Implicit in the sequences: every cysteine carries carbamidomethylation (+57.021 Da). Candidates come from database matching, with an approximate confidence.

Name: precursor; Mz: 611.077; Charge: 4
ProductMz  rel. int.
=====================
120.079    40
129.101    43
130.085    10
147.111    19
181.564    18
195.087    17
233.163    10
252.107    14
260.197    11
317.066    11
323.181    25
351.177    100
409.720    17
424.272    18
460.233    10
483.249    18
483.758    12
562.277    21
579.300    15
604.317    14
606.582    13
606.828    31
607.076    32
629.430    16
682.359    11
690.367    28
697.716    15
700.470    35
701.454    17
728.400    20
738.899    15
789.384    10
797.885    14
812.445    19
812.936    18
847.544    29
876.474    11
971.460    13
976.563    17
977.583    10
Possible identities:
1. HGGVPGGKQFIENGSEFAQKLLK, 99%
Formula: C110H173N31O32
Backbone bonds with an ion: 16 of 22
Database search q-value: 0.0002
Taxon: Homo sapiens
Annotated peaks: immonium F (120.079), y1-18 (129.101), y1-17 (130.085), y1 (147.111), b2 (195.087), b3 (252.107), y2 (260.197), a4 (323.181), b4 (351.177), b9^2 (409.720), y7^2 (424.272), b14^3 (460.233), b10^2 (483.249), b7 (562.277), b12^2 (604.317), prec-18^4 (606.582), prec-17^4 (606.828), prec-17^4+i (607.076), y5 (629.430), y12^2 (682.359), b8 (690.367), y19^3 (697.716), y6 (700.470), y13^2 (738.899), b16-17^2 (789.384), b16^2 (797.885), y14^2 (812.445), y7 (847.544), y15^2 (876.474), y8 (976.563)

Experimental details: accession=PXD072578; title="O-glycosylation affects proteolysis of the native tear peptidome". Sample species: Homo sapiens. The sample: material: tear fluid; extract: endogenous peptides (10 kDa filtrate). Undigested sample; no protease applied. Acquisition details: instrument Orbitrap Eclipse, fragmentation HCD.